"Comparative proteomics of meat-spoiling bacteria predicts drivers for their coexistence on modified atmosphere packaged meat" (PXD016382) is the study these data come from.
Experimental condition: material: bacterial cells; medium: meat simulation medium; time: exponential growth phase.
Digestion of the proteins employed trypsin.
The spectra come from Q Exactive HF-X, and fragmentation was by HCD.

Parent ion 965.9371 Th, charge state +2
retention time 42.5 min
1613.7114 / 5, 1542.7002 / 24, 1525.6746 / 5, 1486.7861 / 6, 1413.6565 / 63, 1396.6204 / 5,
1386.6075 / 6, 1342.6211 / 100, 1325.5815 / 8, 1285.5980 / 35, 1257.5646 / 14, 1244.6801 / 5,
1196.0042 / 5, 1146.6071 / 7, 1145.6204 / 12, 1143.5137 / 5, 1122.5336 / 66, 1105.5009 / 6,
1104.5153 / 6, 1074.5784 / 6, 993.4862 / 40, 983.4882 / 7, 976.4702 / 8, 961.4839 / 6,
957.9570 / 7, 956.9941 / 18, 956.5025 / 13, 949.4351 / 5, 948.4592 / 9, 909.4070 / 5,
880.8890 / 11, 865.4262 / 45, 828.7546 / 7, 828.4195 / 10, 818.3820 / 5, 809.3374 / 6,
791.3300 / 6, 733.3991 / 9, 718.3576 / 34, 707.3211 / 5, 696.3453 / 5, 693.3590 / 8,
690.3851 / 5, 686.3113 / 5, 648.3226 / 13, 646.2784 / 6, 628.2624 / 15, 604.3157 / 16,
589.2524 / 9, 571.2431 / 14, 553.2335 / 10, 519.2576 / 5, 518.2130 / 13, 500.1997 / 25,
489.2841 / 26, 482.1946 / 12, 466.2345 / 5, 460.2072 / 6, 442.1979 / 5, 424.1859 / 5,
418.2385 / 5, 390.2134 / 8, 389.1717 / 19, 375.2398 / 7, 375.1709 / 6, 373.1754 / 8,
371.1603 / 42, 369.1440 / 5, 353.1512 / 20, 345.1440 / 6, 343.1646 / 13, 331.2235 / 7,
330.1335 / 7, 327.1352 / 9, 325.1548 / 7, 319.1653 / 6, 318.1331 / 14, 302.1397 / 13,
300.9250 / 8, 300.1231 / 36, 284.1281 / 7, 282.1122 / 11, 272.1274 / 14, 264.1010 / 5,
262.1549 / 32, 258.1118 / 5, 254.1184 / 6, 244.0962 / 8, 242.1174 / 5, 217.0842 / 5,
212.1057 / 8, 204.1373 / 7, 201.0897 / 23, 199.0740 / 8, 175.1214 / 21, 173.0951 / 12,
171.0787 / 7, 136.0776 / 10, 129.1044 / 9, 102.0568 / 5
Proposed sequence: ESTAEAGYEQFNDNISR [confident]
Molecular formula: C80H119N23O33
Monoisotopic mass: 1929.8341 Da
Intensity explained: 67%
Backbone bonds with an ion: 15 of 16
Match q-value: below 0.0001
Observed mass: 1929.860 Da
Ion assignments: 102.06 is a(1)+, 136.08 is imm. Y, 173.10 is int(TA), 175.12 is y(1)+, 199.07 is b(2)-H2O+, 201.09 is int(AE), 217.08 is b(2)+, 254.12 is int(AEA-H2O), 258.11 is int(EQ), 262.15 is y(2)+, 272.13 is int(AEA), 284.13 is int(TAE-H2O), 300.12 is b(3)-H2O+, 302.14 is int(TAE), 318.13 is b(3)+, 343.16 is int(DNI), 371.16 is b(4)-H2O+, 373.18 is int(TAEA), 375.24 is y(3)+, 389.17 is b(4)+, 489.28 is y(4)+, 500.20 is b(5)-H2O+, 518.21 is b(5)+, 571.24 is b(6)-H2O+, 589.25 is b(6)+, 604.32 is y(5)+, 628.26 is b(7)-H2O+, 646.28 is b(7)+, 718.36 is y(6)+, 791.33 is b(8)-H2O+, 809.34 is b(8)+, 865.43 is y(7)+, 976.47 is y(8)-NH3+, 993.49 is y(8)+, 1104.52 is y(9)-H2O+, 1105.50 is y(9)-NH3+, 1122.53 is y(9)+, 1285.60 is y(10)+, 1325.58 is y(11)-NH3+, 1342.62 is y(11)+, 1396.62 is y(12)-NH3+, 1413.66 is y(12)+, 1525.67 is y(13)-NH3+, 1542.70 is y(13)+
Likely also present: NETVGNAVALANKPNFDR (2+), giving 244.10 is b(2)+, 345.14 is b(3)+, 648.32 is y(5)+, 1074.58 is y(9)+, 1145.62 is y(10)+, 1486.79 is y(14)+